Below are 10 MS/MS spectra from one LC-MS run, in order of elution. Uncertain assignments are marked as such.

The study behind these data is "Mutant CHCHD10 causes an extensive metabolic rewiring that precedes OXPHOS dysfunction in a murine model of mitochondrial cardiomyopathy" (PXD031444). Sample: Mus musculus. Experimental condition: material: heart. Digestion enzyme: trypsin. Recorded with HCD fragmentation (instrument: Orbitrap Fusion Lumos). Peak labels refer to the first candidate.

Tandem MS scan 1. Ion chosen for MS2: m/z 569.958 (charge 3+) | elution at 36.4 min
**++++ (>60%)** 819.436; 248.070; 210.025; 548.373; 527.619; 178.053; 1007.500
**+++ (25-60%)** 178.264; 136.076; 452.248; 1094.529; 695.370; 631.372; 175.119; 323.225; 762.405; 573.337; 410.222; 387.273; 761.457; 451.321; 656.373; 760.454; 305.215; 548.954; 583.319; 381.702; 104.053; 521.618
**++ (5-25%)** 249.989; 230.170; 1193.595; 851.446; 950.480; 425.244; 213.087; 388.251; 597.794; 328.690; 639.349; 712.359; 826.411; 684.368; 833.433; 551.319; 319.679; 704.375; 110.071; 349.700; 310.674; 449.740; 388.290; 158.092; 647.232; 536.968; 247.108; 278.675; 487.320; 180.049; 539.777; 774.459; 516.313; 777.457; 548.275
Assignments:
175.119	y1
387.273	y3
516.313	y4
573.337	y5
704.375	y6
452.248	b1
158.092	y1-NH3
104.053	Imm-M
136.076	Imm-Y
305.215	tag ion
Best hit: [+304.2071]-M[+15.9949]ISGMYMGELVR isolated at M+1
Assignment confidence: 0.80
Next best: something else (0.20)

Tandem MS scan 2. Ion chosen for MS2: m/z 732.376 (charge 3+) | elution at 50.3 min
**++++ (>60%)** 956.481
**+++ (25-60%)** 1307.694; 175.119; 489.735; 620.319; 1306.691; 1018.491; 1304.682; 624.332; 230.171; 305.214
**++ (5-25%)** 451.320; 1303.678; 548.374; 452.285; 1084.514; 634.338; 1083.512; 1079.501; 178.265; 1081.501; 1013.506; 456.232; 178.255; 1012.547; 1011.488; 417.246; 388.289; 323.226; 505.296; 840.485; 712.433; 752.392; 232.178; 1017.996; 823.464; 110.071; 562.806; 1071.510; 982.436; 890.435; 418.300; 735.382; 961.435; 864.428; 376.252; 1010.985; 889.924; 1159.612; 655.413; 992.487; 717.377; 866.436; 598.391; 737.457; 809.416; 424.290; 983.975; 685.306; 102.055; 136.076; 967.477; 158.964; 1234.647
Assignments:
175.119	y1
417.246	y3
956.481	y8
1071.510	y9
418.300	b1
737.457	b4
562.806	b7++
620.319	b8++
102.055	Imm-E
110.071	Imm-H
136.076	Imm-Y
305.214	tag ion
Best hit: [+304.2071]-IVYGHLDDPANQEIER + a sodium ion in place of a proton (+21.982 Da) (site open)
Assignment confidence: 0.40
Next best: something else (0.60)

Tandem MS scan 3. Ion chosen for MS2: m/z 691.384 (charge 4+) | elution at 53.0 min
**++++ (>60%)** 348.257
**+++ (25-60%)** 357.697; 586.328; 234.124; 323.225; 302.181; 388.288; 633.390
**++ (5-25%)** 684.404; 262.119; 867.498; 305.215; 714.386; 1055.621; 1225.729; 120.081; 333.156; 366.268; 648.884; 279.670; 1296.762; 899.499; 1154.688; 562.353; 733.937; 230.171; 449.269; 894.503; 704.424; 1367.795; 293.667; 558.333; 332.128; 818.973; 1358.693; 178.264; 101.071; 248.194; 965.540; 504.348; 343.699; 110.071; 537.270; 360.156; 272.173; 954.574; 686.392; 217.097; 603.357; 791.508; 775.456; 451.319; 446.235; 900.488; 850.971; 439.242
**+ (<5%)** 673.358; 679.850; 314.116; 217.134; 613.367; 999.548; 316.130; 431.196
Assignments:
272.173	y2
791.508	y4
954.574	y5
1055.621	y6
1154.688	y7
1225.729	y8
613.367	y8++
1296.762	y9
648.884	y9++
1367.795	y10
684.404	y10++
733.937	y11++
850.971	y13++
899.499	y14++
262.119	b2
333.156	b3
894.503	b5
965.540	b6
818.973	y13-CH4SO++
867.498	y14-CH4SO++
316.130	b3-NH3
439.242	b5-NH3++
234.124	a2
314.116	internal PSM[+15.9949]-H2O
332.128	internal PSM[+15.9949]
431.196	internal PSM[+15.9949]V
633.390	internal AEK[+304.2071]
704.424	internal AEK[+304.2071]A
120.081	Imm-F
305.215	tag ion
Best hit: NFAEK[+304.2071]APSM[+15.9949]VAAAVTYSK[+304.2071]PR
Assignment confidence: 0.98
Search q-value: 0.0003

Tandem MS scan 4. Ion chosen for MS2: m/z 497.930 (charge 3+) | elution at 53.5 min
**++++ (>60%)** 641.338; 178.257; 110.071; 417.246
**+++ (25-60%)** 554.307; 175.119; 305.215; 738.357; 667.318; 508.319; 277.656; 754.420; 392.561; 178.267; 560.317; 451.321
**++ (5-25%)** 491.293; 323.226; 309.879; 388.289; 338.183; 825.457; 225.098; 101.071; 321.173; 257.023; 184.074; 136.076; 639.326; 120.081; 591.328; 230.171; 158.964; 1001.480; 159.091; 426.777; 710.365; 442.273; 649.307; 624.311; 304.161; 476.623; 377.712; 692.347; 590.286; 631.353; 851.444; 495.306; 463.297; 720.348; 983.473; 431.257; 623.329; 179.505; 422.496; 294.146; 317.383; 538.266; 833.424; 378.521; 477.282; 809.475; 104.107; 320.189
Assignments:
175.119	y1
304.161	y2
417.246	y3
554.307	y4
277.656	y4++
641.338	y5
321.173	y5++
754.420	y6
377.712	y6++
825.457	y7
667.318	b2
738.357	b3
851.444	b4
538.266	b6++
623.329	y5-H2O
624.311	y5-NH3
649.307	b2-H2O
720.348	b3-H2O
833.424	b4-H2O
639.326	a2
710.365	a3
225.098	internal SH
338.183	internal LSH
110.071	Imm-H
159.091	Imm-W
305.215	tag ion
Best hit: [+304.2071]-W[+15.9949]C[+57.0215]ALSHLER
Assignment confidence: 0.75
Next best: something else (0.25)

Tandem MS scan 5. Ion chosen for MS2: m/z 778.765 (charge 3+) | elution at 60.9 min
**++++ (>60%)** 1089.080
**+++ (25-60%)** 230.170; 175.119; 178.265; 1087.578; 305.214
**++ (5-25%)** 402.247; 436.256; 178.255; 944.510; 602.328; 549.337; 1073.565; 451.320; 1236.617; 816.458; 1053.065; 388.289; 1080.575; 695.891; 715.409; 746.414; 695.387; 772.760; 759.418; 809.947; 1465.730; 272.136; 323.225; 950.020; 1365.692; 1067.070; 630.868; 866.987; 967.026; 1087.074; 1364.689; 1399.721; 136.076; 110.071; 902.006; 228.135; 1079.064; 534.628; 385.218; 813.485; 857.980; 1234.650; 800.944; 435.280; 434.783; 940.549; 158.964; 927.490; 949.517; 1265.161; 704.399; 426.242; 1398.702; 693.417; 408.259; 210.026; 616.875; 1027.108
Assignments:
175.119	y1
402.247	y3
602.328	y5
715.409	y6
816.458	y7
944.510	y8
1073.565	y9
1236.617	y10
1364.689	y11
1465.730	y12
949.517	y13++
436.256	b1
434.783	b2++
549.337	b4++
630.868	b5++
695.387	b6++
759.418	b7++
809.947	b8++
902.006	b10++
272.136	y2-NH3
385.218	y3-NH3
927.490	y8-NH3
800.944	b8-H2O++
857.980	b9-NH3++
408.259	a1
772.760	parent-NH3+++
228.135	internal LN
136.076	Imm-Y
305.214	tag ion
695.891	b6++ isotope
950.020	y13++ isotope
1365.692	y11 isotope
Best hit: [+304.2071]-MK[+304.2071]TQYEQTLAELNR isolated at M+1
Assignment confidence: 0.99
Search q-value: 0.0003

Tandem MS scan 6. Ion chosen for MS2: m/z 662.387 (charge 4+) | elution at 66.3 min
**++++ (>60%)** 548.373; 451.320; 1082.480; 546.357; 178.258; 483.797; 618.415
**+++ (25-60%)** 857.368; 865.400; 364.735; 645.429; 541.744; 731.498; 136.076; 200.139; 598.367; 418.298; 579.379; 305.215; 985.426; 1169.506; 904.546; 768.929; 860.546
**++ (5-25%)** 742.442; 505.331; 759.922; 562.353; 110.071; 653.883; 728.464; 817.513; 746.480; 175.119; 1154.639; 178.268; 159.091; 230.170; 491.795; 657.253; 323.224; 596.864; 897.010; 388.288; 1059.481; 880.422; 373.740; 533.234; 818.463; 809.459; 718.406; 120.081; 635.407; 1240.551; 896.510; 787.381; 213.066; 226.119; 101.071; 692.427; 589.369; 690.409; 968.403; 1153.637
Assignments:
451.320	y1
579.379	y2
742.442	y3
483.797	b3++
596.864	b5++
653.883	b6++
718.406	b7++
768.929	b8++
818.463	b9++
896.510	b11++
562.353	y2-NH3
759.922	b8-H2O++
809.459	b9-H2O++
101.071	Imm-Q
136.076	Imm-Y
305.215	tag ion
897.010	b11++ isotope
Best hit: [+304.2071]-NK[+304.2071]DP[+15.9949]LNETVVGLYQK[+304.2071]
Assignment confidence: 0.70
Next best: something else (0.30)

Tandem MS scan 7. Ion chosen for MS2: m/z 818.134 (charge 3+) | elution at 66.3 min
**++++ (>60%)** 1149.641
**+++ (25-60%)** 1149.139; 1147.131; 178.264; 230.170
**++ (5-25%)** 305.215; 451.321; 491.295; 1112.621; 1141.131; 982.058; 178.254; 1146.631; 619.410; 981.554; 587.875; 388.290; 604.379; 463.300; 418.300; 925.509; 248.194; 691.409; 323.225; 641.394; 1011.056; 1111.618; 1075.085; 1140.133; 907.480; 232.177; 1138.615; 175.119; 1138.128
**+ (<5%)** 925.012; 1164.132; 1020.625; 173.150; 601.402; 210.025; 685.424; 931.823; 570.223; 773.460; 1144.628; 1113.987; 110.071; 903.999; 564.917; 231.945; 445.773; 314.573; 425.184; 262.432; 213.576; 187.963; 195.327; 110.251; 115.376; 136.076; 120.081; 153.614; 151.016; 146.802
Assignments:
451.321	y1
619.410	y3
773.460	y8++
925.012	y11++
981.554	y12++
491.295	b1
604.379	b2
691.409	b3
907.480	b5
601.402	y3-H2O
463.300	a1
305.215	tag ion
925.509	y11++ isotope
982.058	y12++ isotope
Best hit: [+304.2071]-WLSSEIEETK[+304.2071]PAK[+304.2071] plus a sodium ion in place of a proton (+21.982 Da), site not determined
Assignment confidence: 0.90

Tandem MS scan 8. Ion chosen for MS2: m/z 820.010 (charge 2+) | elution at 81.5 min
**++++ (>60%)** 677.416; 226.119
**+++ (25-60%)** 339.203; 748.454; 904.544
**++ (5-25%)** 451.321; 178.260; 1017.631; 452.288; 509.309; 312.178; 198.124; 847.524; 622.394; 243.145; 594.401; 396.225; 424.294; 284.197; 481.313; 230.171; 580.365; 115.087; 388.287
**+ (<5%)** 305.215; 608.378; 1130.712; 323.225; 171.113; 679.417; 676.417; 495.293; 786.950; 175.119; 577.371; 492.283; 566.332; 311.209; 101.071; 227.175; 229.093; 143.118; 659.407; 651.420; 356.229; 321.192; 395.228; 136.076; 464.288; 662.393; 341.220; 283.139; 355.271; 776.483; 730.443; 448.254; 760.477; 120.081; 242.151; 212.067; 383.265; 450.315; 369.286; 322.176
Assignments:
451.321	y1
580.365	y2
677.416	y3
748.454	y4
847.524	y5
904.544	y6
1017.631	y7
1130.712	y8
171.113	b2
284.197	b3
509.309	b5
622.394	b6
659.407	y3-H2O
730.443	y4-H2O
492.283	b5-NH3
143.118	a2
481.313	a5
594.401	a6
198.124	internal PQ-CO
226.119	internal PQ
227.175	internal LI
242.151	internal QL
339.203	internal IPQ
341.220	internal IGVA
383.265	internal LIGV
452.288	internal LIPQ
608.378	internal PQLIGV
101.071	Imm-Q
305.215	tag ion
Best hit: GLIPQLIGVAPEK[+304.2071]
Assignment confidence: 0.80
Next best: GLLPQLLGVAPEK[+304.2071] (0.20)
I/L variants: identical fragment masses.

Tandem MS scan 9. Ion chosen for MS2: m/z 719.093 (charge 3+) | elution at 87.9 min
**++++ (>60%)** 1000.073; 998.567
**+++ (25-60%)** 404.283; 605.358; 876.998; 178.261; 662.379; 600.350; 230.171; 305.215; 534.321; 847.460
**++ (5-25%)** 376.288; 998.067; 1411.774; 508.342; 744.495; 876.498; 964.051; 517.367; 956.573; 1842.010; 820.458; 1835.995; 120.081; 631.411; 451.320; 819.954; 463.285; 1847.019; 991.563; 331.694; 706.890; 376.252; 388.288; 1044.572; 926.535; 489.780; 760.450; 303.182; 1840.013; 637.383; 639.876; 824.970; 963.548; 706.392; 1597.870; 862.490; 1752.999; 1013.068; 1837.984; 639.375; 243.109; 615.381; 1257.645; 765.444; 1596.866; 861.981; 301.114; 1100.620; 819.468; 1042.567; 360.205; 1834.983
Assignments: nothing assigned
Best hit: no reliable match

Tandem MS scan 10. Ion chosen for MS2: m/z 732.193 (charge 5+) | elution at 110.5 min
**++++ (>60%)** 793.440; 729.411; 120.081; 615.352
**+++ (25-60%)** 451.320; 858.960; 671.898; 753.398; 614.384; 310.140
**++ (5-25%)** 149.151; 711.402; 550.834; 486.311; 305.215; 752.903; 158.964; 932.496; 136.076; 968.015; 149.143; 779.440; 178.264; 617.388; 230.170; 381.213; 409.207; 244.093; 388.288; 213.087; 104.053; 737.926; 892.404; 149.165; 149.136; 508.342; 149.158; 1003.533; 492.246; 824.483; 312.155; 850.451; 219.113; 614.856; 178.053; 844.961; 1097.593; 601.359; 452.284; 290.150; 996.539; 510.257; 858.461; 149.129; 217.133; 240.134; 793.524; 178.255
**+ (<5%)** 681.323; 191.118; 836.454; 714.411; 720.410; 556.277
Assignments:
451.320	y1
614.384	y2
711.402	y3
824.483	y4
752.903	y11++
452.284	b1
486.311	b3++
550.834	b4++
615.352	b5++
671.898	b6++
729.411	b7++
793.440	b8++
858.960	b9++
932.496	b10++
968.015	b11++
1003.533	b12++
720.410	b7-H2O++
850.451	b9-NH3++
191.118	internal FA-CO
213.087	internal PD
219.113	internal FA
244.093	internal DQ
290.150	internal FAA
310.140	internal PPD
312.155	internal PDV
409.207	internal PPDV
510.257	internal PPDVT
104.053	Imm-M
120.081	Imm-F
136.076	Imm-Y
305.215	tag ion
753.398	y11++ isotope
Best hit: [+304.2071]-FSK[+304.2071]EEIDQMFAAFPPDVTGNLD[-18.0106]YK[+304.2071]
Assignment confidence: 0.80
Next best: something else (0.20)